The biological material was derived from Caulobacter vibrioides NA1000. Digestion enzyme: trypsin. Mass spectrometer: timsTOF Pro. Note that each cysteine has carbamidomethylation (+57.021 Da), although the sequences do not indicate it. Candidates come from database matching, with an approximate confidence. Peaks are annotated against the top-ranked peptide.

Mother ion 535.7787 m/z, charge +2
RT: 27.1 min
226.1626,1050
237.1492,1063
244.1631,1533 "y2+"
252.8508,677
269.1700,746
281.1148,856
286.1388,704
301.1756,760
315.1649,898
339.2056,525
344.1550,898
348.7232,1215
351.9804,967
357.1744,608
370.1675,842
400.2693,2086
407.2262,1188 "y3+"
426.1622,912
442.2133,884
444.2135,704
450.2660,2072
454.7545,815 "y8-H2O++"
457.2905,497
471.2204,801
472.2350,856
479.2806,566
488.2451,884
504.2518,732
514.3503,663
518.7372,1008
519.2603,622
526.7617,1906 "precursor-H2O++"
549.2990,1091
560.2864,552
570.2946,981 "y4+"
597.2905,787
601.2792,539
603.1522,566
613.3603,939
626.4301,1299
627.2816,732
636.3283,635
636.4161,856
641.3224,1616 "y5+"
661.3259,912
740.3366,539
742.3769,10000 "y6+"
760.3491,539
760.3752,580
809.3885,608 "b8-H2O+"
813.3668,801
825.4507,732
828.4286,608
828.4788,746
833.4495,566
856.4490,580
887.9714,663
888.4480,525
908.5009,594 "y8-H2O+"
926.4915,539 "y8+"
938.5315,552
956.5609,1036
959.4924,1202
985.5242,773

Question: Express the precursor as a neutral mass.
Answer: M = (m/z − 1.00728) × 2 = 1069.543 Da.

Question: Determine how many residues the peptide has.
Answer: The peptide is 10 residues long.

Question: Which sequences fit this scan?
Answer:
1. SGALTAYYPK	99%